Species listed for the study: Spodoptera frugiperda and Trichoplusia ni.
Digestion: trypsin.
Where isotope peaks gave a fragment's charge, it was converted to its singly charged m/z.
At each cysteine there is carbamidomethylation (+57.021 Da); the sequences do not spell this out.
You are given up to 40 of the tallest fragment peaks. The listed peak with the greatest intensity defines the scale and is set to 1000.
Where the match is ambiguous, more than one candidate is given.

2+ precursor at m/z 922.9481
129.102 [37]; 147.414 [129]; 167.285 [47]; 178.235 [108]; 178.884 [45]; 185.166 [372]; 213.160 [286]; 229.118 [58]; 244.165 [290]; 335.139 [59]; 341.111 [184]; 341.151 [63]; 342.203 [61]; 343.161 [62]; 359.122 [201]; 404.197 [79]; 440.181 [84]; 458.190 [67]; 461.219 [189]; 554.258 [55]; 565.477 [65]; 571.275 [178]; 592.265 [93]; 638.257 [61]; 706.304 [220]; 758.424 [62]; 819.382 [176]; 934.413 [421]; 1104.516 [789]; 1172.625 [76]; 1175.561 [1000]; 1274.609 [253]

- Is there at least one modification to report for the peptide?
  None.

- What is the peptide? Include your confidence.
  LVENDVAGIDINMGCPK
Confidence in the match: secure, 99%

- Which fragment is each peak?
  - y11, 1175.561
- y10, 1104.516
- y8, 934.413
- a2, 185.166
- y2, 244.165
- b2, 213.160
- y12, 1274.609
- y6, 706.304
- int. END, 359.122
- y4, 461.219
- int. END-H2O, 341.111
- b5, 571.275
- y7, 819.382
- y5, 592.265
- y3, 404.197
- int. VEND, 458.190
- int. VEN, 343.161
- b3, 342.203
- int. VE, 229.118
- y1-H2O, 129.102

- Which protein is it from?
  tRNA-dihydrouridine(20) synthase [NAD(P)+]-like (LOC113501091, A0A7E5WCL7, Trichoplusia ni), residues 97 to 113.

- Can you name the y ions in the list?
  y2, y3, y4, y5, y6, y7, y8, y10, y11 and y12.